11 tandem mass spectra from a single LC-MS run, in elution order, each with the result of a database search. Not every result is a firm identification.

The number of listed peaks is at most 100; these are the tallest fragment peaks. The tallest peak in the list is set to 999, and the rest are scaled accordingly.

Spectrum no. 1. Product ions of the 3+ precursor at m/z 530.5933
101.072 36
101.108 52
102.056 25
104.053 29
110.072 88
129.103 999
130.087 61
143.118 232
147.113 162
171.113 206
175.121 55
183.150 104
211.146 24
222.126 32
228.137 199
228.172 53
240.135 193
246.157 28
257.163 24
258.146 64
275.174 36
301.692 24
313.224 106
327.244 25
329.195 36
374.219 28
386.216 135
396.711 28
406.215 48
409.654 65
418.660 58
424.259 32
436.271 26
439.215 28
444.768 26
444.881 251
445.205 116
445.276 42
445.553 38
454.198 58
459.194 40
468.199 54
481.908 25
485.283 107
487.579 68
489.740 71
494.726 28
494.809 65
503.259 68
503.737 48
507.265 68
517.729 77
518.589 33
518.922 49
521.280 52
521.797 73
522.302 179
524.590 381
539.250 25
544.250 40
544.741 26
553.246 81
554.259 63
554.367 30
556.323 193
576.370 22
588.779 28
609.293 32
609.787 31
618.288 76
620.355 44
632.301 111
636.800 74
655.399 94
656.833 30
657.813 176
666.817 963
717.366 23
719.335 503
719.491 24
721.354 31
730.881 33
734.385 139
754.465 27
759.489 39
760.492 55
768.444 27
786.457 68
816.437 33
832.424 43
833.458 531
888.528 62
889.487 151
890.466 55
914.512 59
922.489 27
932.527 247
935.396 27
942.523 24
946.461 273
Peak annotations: 175.121: y1, 329.195: y3, 386.216: y4, 485.283: y5, 556.323: y6, 655.399: y7, 754.465: y8, 489.740: y10(2+), 554.259: y11(2+), 618.288: y12(2+), 666.817: y13(2+), 444.881: y13(3+), 487.579: y14(3+), 258.146: b2, 418.660: b7(2+), 935.396: b8, 468.199: b8(2+), 517.729: b9(2+), 553.246: b10(2+), 609.293: y12-18(2+), 609.787: y12-17(2+), 657.813: y13-18(2+), 240.135: b2-18, 409.654: b7-18(2+), 459.194: b8-18(2+), 544.250: b10-18(2+), 544.741: b10-17(2+), 102.056: a1, 524.590: prec-18(3+), 228.137: int AVG, 101.072: immonium Q, 101.108: immonium K
What it could be:
1) EKPQEGEVVAVGPGR and a calcium ion in place of two protons (+37.947 Da), position not fixed by the fragments [highly likely, 90%]

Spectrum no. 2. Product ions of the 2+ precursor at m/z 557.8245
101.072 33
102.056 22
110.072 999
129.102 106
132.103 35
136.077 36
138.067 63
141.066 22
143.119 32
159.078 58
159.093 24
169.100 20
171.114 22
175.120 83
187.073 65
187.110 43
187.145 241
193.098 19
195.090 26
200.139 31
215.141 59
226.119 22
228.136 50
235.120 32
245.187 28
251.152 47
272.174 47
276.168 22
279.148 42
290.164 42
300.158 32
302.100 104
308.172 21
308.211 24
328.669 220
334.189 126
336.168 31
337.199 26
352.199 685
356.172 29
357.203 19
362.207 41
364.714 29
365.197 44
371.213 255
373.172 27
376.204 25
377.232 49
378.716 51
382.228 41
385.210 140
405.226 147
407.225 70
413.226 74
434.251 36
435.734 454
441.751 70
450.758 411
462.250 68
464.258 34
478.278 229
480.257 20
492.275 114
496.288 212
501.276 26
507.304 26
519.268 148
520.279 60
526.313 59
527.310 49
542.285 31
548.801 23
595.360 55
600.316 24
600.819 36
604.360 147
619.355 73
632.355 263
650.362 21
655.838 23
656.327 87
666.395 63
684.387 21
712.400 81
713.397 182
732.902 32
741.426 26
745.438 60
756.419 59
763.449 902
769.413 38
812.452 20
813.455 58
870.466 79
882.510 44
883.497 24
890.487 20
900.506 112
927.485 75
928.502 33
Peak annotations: 132.103: y1, 245.187: y2, 496.288: y5, 595.360: y6, 666.395: y7, 763.449: y8, 382.228: y8(2+), 900.506: y9, 450.758: y9(2+), 507.304: y10(2+), 215.141: b2, 352.199: b3, 520.279: b5, 619.355: b6, 756.419: b7, 378.716: b7(2+), 407.225: b8(2+), 870.466: b9, 435.734: b9(2+), 492.275: b10(2+), 334.189: b3-18, 187.145: a2, 143.119: int AV-28, 169.100: int PA, 171.114: int AV, 195.090: int HG, 228.136: int GGI, 235.120: int HP, 251.152: int LH, 308.172: int AVH, 365.197: int AVHG, 405.226: int HPAV, 462.250: int PAVHG, 519.268: int PAVHGG, 110.072: immonium H
What it could be:
1) TLHPAVHGGIL [almost certain, 99%]
Backbone bonds with an ion: 10 of 10
Termini: one end was not made by the enzyme
Residues whose order the peaks leave open: none

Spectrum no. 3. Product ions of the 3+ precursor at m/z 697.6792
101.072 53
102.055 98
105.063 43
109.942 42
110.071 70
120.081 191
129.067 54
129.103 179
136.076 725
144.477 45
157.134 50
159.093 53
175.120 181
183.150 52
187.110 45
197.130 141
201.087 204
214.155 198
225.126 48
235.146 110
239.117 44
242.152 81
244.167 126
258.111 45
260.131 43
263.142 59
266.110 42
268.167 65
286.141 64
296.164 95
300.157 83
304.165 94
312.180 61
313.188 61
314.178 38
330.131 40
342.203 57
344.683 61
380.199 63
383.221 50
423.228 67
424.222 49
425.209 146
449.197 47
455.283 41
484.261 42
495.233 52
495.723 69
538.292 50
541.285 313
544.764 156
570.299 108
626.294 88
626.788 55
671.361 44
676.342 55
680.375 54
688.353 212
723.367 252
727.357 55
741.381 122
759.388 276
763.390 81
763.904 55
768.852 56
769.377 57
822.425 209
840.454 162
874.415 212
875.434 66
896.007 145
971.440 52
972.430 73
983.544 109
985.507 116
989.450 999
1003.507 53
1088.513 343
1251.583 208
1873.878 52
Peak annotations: 175.120: y1, 312.180: y2, 383.221: y3, 484.261: y4, 541.285: y5, 688.353: y6, 344.683: y6(2+), 759.388: y7, 380.199: y7(2+), 874.415: y8, 989.450: y9, 495.233: y9(2+), 1088.513: y10, 544.764: y10(2+), 1251.583: y11, 626.294: y11(2+), 768.852: y14(2+), 242.152: b2, 313.188: b3, 741.381: b7, 840.454: b8, 1003.507: b9, 971.440: y9-18, 972.430: y9-17, 225.126: b2-17, 296.164: b3-17, 424.222: b4-18, 425.209: b4-17, 538.292: b5-17, 723.367: b7-18, 822.425: b8-18, 985.507: b9-18, 101.072: a1, 214.155: a2, 201.087: int AE, 235.146: int VY-28, 263.142: int VY, 286.141: int ADV, 300.157: int LAD, 330.131: int VN[+0.9840]D, 102.055: immonium E, 110.071: immonium H, 120.081: immonium F, 136.076: immonium Y
What it could be:
1) QLAELADVYVN[+0.9840]DAFGTAHR [almost certain, 99%]
Backbone bonds with an ion: 15 of 18
Residues whose order the peaks leave open: Q1-L2, E4-L5, A6-D7

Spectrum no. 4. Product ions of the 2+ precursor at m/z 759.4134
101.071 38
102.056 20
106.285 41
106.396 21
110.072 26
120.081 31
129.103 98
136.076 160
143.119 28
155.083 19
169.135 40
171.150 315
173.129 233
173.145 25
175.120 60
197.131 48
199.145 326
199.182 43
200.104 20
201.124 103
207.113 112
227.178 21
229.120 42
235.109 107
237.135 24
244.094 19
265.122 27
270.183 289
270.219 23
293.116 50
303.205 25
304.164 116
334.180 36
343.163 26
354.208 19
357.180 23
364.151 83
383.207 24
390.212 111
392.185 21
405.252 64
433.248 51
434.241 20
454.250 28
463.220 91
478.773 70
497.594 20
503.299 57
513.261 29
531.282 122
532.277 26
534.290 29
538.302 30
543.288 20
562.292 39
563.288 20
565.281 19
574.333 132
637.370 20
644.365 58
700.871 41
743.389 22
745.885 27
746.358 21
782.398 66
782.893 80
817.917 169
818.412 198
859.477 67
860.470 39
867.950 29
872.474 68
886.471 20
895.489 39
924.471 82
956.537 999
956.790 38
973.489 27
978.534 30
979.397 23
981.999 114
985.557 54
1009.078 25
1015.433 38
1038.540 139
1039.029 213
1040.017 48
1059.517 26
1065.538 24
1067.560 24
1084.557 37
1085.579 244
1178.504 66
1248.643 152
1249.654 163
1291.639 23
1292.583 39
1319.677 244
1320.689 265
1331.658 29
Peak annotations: 175.120: y1, 390.212: y4, 503.299: y5, 574.333: y6, 859.477: y8, 956.537: y9, 478.773: y9(2+), 1085.579: y10, 543.288: y10(2+), 1248.643: y11, 1319.677: y12, 199.145: b2, 270.183: b3, 433.248: b4, 562.292: b5, 743.389: y7-17, 1067.560: y10-18, 534.290: y10-18(2+), 700.871: y13-18(2+), 171.150: a2, 405.252: a4, 169.135: int PV-28, 197.131: int PV, 207.113: int AY-28, 235.109: int AY, 265.122: int YE-28, 293.116: int YE, 334.180: int VAY, 364.151: int AYE, 383.207: int PVW, 454.250: int PVWA, 463.220: int VAYE, 102.056: immonium E, 136.076: immonium Y, 1249.654: y11 iso1, 1320.689: y12 iso1
What it could be:
1) VVAYEPVWAIGTGR [almost certain, 99%]
Backbone bonds with an ion: 9 of 13
Termini: one end was not made by the enzyme
Residues whose order the peaks leave open: V7-W8, G11-G13

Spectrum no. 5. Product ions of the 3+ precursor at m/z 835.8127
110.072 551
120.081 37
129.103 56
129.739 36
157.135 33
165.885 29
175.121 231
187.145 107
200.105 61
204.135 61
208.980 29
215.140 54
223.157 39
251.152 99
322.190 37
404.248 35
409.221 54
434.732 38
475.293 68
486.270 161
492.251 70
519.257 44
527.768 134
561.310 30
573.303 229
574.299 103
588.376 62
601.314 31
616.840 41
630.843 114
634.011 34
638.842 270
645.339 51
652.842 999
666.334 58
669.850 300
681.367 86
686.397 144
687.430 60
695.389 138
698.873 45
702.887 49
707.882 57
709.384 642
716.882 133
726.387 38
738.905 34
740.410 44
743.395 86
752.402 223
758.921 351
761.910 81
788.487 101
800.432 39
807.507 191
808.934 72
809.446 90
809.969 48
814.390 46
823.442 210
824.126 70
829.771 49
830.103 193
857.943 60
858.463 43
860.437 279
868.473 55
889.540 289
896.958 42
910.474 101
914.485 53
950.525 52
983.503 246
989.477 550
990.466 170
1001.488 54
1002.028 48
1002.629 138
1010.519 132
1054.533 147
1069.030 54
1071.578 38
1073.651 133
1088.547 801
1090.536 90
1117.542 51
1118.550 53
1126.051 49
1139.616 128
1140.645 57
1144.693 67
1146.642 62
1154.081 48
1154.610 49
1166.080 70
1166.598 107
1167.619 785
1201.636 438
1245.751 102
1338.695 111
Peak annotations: 204.135: y2, 404.248: y4, 475.293: y5, 588.376: y6, 687.430: y7, 788.487: y8, 889.540: y9, 1002.629: y10, 1073.651: y11, 1144.693: y12, 1245.751: y13, 215.140: b2, 409.221: b4, 574.299: b11(2+), 630.843: b12(2+), 681.367: b13(2+), 716.882: b14(2+), 752.402: b15(2+), 808.934: b16(2+), 129.103: y1-18, 707.882: b14-18(2+), 743.395: b15-18(2+), 800.432: b16-17(2+), 950.525: b19-18(2+), 187.145: a2, 110.072: immonium H
What it could be:
1) TIGHVDHGKTTLTAAITTVLATVGK [almost certain, 99%]
Backbone bonds with an ion: 14 of 24
Termini: one end was not made by the enzyme
Residues whose order the peaks leave open: T1-I2, G3-H4, V5-T11, T22-V23, G24-K25

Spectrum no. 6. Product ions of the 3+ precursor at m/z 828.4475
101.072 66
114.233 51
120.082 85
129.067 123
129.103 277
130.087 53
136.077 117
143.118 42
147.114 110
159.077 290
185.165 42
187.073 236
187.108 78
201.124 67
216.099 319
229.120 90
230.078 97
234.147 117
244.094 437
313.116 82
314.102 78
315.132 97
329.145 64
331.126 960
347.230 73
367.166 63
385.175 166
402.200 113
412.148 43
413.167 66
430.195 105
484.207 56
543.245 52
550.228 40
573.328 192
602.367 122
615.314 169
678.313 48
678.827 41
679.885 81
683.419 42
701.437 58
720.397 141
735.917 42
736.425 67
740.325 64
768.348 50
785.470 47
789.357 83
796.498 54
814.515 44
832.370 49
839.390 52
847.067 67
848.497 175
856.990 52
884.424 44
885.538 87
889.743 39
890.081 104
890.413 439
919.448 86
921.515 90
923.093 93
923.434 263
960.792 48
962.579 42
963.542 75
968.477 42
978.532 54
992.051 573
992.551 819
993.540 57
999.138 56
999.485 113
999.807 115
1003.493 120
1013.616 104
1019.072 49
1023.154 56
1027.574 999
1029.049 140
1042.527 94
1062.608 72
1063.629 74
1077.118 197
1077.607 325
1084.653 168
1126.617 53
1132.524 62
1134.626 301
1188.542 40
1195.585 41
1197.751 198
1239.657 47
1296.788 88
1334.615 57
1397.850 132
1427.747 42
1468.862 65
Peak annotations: 147.114: y1, 602.367: y5, 701.437: y6, 814.515: y7, 885.538: y8, 1013.616: y9, 1084.653: y10, 1197.751: y11, 1296.788: y12, 1397.850: y13, 1468.862: y14, 785.470: y15(2+), 963.542: y19(2+), 992.051: y20(2+), 1027.574: y21(2+), 1077.118: y22(2+), 1134.626: y23(2+), 216.099: b2, 331.126: b3, 430.195: b4, 129.103: y1-18, 130.087: y1-17, 683.419: y6-18, 796.498: y7-18, 1019.072: y21-17(2+), 313.116: b3-18, 314.102: b3-17, 413.167: b4-17, 484.207: b5-17, 402.200: a4, 230.078: int GDG, 244.094: int AGD, 329.145: int NDV, 101.072: immonium Q, 992.551: y20(2+) iso1
What it could be:
1) TNDVAGDGT[-18.0106]TTATVLAQAIVREGLK [less likely, 30%]
2) TNDVAGDGTT[-18.0106]TATVLAQAIVREGLK [less likely, 30%]
3) TNDVAGD[-18.0106]GTTTATVLAQAIVREGLK [less likely, 25%]
4) other [less likely, 15%]
The site of the modification is ambiguous.

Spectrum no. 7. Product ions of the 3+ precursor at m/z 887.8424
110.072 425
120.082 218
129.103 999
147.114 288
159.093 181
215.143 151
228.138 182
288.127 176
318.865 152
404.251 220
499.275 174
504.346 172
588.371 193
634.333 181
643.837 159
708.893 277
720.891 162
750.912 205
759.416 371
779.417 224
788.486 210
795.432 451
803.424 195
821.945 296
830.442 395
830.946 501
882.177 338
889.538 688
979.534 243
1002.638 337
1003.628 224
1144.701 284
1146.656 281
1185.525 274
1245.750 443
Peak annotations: 147.114: y1, 404.251: y4, 588.371: y6, 788.486: y8, 889.538: y9, 1002.638: y10, 1144.701: y12, 1245.750: y13, 779.417: b8, 708.893: b14(2+), 759.416: b15(2+), 830.442: b17(2+), 643.837: b13-17(2+), 750.912: b15-17(2+), 821.945: b17-17(2+), 979.534: b20-17(2+), 129.103: a2, 882.177: prec-17(3+), 110.072: immonium H, 830.946: b17(2+) iso1
What it could be:
1) VGTIGHVDHGKTTLTAAITTVLATVGK [highly likely, 90%]
Backbone bonds with an ion: 9 of 26
Termini: one end was not made by the enzyme
Residues whose order the peaks leave open: V1-D8, H9-L14, T20-V21, L22-A23, T24-G26

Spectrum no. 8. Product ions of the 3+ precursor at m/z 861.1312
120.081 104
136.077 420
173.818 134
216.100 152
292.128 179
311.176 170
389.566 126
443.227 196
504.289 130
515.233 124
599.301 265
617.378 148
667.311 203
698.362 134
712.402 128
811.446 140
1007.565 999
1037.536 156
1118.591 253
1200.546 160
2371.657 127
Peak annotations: 599.301: y6, 698.362: y7, 811.446: y8, 1007.565: y10, 504.289: y10(2+), 216.100: b2, 443.227: b4, 1118.591: y11-17, 311.176: b3-18, 292.128: int YQ, 617.378: int PVLVHA, 120.081: immonium F, 136.077: immonium Y
What it could be:
1) NTINPTLISTVEYQPVLVHAGPFA [highly likely, 90%]
Backbone bonds with an ion: 6 of 23
Termini: one end was not made by the enzyme
Residues whose order the peaks leave open: N1-T2, I3-N4, P5-Q14, P15-V16, H19-A24

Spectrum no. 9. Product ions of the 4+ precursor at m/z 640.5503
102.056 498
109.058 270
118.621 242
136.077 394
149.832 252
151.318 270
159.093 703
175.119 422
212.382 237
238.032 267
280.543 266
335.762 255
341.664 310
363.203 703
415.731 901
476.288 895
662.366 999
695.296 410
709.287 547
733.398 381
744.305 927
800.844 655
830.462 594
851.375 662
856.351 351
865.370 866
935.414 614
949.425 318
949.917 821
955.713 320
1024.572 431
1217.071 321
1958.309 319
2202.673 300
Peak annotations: 175.119: y1, 363.203: y3, 476.288: y4, 662.366: y5, 733.398: y6, 830.462: y7, 415.731: y7(2+), 744.305: b14(2+), 800.844: b15(2+), 865.370: b16(2+), 949.425: b18(2+), 856.351: b16-18(2+), 102.056: immonium E, 136.077: immonium Y, 159.093: immonium W
What it could be:
1) GGTEVHFGEYGLMALEPAWITSR with a calcium ion in place of two protons (+37.947 Da); the site is not settled [about even, 40%]
2) other [about even, 60%]

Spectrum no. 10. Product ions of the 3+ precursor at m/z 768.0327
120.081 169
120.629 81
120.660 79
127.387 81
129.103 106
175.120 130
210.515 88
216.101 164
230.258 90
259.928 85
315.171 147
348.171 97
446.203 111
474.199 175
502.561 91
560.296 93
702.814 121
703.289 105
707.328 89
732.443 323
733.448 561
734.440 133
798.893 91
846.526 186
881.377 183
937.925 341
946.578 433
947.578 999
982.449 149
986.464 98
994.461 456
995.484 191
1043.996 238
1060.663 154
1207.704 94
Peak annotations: 175.120: y1, 707.328: y6, 982.449: y8, 881.377: y15(2+), 937.925: y16(2+), 994.461: y17(2+), 1043.996: y18(2+), 216.101: b2, 315.171: b3, 120.081: immonium F
What it could be:
1) NTVLLEVEVDADQFSQAMDR with a sodium ion in place of a proton (+21.982 Da) (unlocalised) [about even, 40%]
2) other [about even, 60%]

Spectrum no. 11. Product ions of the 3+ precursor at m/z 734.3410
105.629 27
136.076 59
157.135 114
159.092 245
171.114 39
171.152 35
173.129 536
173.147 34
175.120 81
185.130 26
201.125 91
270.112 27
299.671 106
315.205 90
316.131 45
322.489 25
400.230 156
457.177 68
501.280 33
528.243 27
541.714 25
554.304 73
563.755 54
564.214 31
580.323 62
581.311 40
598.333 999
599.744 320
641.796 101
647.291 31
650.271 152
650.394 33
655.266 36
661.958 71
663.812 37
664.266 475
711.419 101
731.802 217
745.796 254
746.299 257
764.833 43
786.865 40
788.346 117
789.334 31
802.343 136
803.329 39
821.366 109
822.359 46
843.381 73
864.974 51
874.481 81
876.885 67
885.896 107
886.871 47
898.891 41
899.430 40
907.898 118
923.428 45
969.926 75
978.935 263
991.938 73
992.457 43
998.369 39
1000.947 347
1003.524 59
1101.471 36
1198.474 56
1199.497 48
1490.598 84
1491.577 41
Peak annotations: 175.120: y1, 400.230: y3, 501.280: y4, 598.333: y5, 299.671: y5(2+), 711.419: y6, 874.481: y7, 1003.524: y8, 663.812: y11(2+), 843.381: y14(2+), 1000.947: y16(2+), 201.125: b2, 1490.598: b12, 580.323: y5-18, 581.311: y5-17, 991.938: y16-18(2+), 173.129: a2, 171.114: int AV, 316.131: int WE, 136.076: immonium Y, 159.092: immonium W
What it could be:
1) SIWELMDAVDEYIPTPQR + a potassium ion in place of a proton (+37.956 Da) (site open) [highly likely, 90%]

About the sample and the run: Sample source (organism): Desulfofundulus sp. TPOSR. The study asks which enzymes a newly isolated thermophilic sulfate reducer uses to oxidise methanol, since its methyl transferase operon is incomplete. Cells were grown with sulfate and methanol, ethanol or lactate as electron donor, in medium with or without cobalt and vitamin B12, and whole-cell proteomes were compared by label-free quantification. Conditions of this sample: strain: TPOSR (DSM 110707); genome: GCF_011393055.1; material: cells; treatment: lactate (20 mM) as electron donor; time: mid-exponential phase. The protease here was trypsin. Mass spectrometer Orbitrap Exploris 480, fragmentation HCD.